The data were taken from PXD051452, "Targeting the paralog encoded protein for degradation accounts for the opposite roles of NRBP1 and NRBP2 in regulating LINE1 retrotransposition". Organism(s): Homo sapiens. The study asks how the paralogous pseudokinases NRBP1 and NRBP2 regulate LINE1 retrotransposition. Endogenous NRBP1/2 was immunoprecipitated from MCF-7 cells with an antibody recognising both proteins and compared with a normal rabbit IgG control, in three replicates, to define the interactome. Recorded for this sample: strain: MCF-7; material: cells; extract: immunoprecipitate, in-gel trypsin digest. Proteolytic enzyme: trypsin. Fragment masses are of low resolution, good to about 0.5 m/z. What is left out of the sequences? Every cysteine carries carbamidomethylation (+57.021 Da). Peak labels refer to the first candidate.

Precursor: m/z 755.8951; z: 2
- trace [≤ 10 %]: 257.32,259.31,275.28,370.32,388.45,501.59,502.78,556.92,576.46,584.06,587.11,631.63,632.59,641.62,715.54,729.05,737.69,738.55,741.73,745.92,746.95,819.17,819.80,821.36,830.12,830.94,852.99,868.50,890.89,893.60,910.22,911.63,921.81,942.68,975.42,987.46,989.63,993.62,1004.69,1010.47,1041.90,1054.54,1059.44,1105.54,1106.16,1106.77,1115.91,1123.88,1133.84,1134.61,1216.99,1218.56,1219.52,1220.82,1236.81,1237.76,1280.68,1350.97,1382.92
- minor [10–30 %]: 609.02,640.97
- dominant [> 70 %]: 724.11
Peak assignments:
- y2, 275.28
- y3, 388.45
- y4, 501.59
- y7, 890.89
- y8, 1004.69
- y9, 1133.84
- y10, 1280.68
- y10 2+, 640.97
- b8, 1010.47
- b10, 1236.81
- y2-H2O, 257.32
- y9-H2O, 1115.91
- b7-H2O, 893.60
- b9-H2O, 1105.54
- b10-H2O, 1218.56
- y4 13C, 502.78
- b10-H2O 13C, 1219.52
- b10 13C, 1237.76
Assignment: TEM[+15.9949]ENE[+14.0157]FVLIKK
Est. probability: 0.90
Competing matches: none found
PTMs: oxidation on M3 and methylation on E6
Molecular formula: C67H111N15O22S
Calculated monoisotopic mass: 1509.7749 Da
Precursor mass error: +0.5 ppm
Explained intensity: 31%
Cleavages seen: 7 of 11
Protein's organism: Homo sapiens
Measured neutral mass: 1509.776 Da